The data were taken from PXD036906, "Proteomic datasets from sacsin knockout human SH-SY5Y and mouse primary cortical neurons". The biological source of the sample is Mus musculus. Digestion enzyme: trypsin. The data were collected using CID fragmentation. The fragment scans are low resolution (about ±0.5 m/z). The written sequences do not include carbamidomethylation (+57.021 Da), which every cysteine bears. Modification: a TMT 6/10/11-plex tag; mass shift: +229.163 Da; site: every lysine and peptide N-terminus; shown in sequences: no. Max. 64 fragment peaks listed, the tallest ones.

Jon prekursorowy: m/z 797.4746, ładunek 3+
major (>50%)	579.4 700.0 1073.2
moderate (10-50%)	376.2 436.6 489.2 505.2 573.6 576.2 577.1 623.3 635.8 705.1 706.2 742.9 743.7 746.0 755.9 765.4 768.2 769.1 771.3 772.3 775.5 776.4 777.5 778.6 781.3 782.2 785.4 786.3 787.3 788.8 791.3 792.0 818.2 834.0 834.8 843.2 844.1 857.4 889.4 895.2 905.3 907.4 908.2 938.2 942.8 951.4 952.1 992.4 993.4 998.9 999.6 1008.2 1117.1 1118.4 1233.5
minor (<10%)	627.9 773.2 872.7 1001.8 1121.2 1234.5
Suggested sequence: KGIDLGDIQSSIESIK
Assignment confidence: confident
Modified residues: only the fixed ones | Molecular formula: C97[13C]12H187N22[15N]3O33 | Calculated monoisotopic mass: 2389.4037 Da | Precursor error: -0.7 ppm | Intensity explained: 33% | Bond coverage: 10 of 15 | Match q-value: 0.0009 | Taxon: Mus musculus | Order not fixed by the main ion series: K1-D4, L5-D7
What each peak is: 376.2 y1+; 489.2 y2+; 705.1 y4+; 872.7 b4+; 436.6 b4++; 579.4 b7++; 635.8 b8++; 700.0 b9++; 743.7 b10++; 787.3 b11++; 908.2 b13++; 951.4 b14++; 1008.2 b15++; 706.2 y4+ 13C